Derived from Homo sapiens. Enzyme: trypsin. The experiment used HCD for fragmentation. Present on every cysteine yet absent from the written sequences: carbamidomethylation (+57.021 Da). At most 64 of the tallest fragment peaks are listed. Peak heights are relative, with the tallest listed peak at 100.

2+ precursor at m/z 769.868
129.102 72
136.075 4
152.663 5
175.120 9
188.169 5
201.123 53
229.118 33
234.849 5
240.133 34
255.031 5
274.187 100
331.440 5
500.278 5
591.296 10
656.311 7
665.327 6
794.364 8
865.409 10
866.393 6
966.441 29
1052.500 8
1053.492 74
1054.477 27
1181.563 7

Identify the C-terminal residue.
R = arginine.

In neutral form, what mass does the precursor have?
1537.721 Da, which is the difference m/z − 1.00728 multiplied by 2.

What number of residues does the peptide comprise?
13 residues.

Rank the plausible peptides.
DLEKSTAEFQ(+0.98)DVR (confidence 99%)

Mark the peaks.
175.120,y(1)
274.187,y(2)
665.327,y(5)
794.364,y(6)
865.409,y(7)
966.441,y(8)
1053.492,y(9)
1181.563,y(10)
591.296,y(10) 2+
229.118,b(2)
201.123,a(2)

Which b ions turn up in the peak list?
b2.